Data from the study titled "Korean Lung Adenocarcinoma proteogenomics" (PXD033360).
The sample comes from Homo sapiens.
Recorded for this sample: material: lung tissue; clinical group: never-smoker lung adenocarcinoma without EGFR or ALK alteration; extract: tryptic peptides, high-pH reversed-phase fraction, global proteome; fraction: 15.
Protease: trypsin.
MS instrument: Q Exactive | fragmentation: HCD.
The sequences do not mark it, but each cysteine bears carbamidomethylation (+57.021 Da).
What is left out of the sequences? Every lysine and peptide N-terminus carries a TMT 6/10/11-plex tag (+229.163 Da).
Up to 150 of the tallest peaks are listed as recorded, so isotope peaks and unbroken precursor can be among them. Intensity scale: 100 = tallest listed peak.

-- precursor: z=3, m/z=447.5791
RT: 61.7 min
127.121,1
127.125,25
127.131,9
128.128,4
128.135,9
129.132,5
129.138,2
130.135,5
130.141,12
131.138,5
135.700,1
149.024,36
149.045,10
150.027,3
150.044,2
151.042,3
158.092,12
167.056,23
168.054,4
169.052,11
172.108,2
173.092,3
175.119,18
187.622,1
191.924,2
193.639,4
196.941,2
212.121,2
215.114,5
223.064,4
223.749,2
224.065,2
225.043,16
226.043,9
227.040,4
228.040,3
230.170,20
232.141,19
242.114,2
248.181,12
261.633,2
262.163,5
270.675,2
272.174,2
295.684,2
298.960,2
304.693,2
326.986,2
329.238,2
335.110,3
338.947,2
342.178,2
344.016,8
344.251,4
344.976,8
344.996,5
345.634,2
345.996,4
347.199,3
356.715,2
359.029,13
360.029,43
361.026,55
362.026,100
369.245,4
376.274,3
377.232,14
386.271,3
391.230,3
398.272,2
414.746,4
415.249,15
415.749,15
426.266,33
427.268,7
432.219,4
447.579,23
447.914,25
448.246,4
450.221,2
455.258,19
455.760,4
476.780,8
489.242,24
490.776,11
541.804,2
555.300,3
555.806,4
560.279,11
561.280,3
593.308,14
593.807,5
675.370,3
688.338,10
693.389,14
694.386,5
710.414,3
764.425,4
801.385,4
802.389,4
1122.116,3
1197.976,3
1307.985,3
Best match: RGPP(+15.99)GAAGAEGR [0.90]
Modifications: oxidation on P4
Chemical formula: C52[13C]4H94N19[15N]O18
Error: -0.4 ppm
Precursor neutral mass: 1339.715 Da
Peak identities: [(175.119, "y1"), (232.141, "y2"), (432.219, "y4"), (489.242, "y5"), (560.279, "y6"), (688.338, "y8"), (801.385, "y9"), (386.271, "b1"), (193.639, "b1^2"), (270.675, "b3^2"), (710.414, "b5"), (391.230, "b6^2"), (455.258, "b8^2"), (490.776, "b9^2"), (555.300, "b10^2"), (158.092, "y1-NH3"), (215.114, "y2-NH3"), (426.266, "b2-NH3"), (262.163, "b3-NH3^2"), (693.389, "b5-NH3"), (347.199, "b5-NH3^2"), (764.425, "b6-NH3"), (447.579, "parent^3"), (242.114, "P(+15.99)GA internal"), (230.170, "cleaved tag"), (127.121, "reporter"), (127.125, "reporter"), (127.131, "reporter"), (128.128, "reporter"), (128.135, "reporter"), (129.132, "reporter"), (129.138, "reporter"), (130.135, "reporter"), (130.141, "reporter"), (131.138, "reporter"), (427.268, "b2-NH3 13C"), (447.914, "parent^3 13C"), (448.246, "parent^3 13C2"), (455.760, "b8^2 13C"), (555.806, "b10^2 13C"), (561.280, "y6 13C"), (694.386, "b5-NH3 13C")]